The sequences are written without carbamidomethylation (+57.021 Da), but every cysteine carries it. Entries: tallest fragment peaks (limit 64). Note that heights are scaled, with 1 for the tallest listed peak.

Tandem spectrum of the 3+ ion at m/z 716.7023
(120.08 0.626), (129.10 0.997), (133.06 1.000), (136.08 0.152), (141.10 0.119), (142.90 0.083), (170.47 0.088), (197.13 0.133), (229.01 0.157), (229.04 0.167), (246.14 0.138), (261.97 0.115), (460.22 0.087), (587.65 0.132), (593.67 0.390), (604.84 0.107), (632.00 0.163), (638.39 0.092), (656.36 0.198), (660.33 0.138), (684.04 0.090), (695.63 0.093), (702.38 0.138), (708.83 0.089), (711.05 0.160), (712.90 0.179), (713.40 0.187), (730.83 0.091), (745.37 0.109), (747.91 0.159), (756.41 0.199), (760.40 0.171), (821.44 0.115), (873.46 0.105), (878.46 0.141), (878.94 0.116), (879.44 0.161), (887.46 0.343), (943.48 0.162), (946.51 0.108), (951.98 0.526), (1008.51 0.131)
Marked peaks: 133.06 y1; 120.08 immonium F; 951.98 b16^2; 887.46 b15^2; 756.41 b13^2; 656.36 b11^2; 713.40 b12^2 13C; 712.90 b12^2; 943.48 b16-17^2; 747.91 b13-17^2; 878.46 b15-18^2; 246.14 y2; 1008.51 b17^2; 878.94 b15-17^2; 821.44 b14-17^2
Possible peptides:
1. KIKVDEFVTHNLSFDEIN | very likely
PTMs: none; Theoretical neutral mass: 2147.0899 Da; Matched intensity: 49%; Cleavages seen: 6 of 17; Neutral mass: 2147.085 Da

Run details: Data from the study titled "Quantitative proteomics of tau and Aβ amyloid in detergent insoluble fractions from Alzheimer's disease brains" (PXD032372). The sample originates from Homo sapiens. The sample: material: frontal cortex; clinical group: Alzheimer's disease. Peptides were generated by digestion with Lys-N. Peptides were fragmented with HCD and the spectra were recorded on Orbitrap Eclipse.